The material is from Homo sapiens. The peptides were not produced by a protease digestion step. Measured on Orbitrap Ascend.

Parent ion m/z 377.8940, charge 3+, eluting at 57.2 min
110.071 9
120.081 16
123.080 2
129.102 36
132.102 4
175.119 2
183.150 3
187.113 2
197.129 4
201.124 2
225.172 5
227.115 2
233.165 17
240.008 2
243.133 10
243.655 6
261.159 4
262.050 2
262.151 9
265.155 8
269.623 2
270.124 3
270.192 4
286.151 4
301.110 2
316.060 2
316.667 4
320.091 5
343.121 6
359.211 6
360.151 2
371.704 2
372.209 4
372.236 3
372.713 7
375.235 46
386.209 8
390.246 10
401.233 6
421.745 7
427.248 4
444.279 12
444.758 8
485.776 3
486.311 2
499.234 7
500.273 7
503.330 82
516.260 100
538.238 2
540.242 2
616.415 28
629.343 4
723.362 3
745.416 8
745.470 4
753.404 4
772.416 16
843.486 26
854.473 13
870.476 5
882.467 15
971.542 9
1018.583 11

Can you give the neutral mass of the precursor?
1130.660 Da, found by subtracting 1.00728 from the m/z and multiplying the difference by 3.

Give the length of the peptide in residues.
The peptide has 9 residues.

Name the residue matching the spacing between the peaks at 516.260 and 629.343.
The difference is 113.083, which corresponds to leucine or isoleucine (L/I), residue mass 113.084.

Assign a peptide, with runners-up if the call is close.
RLMDIKSRL, 0.99

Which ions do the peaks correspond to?
132.102 y1, 375.235 y3, 503.330 y4, 616.415 y5, 270.192 b2, 401.233 b3, 516.260 b4, 629.343 b5, 243.655 y4-NH3²⁺, 499.234 b4-NH3, 372.236 int. KSR

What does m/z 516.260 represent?
The peak at m/z 516.260 is b4: the first 4 residues (RLMD), charge 1+.

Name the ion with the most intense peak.
Peak m/z 516.260 -> b4: the first 4 residues (RLMD), charge 1+.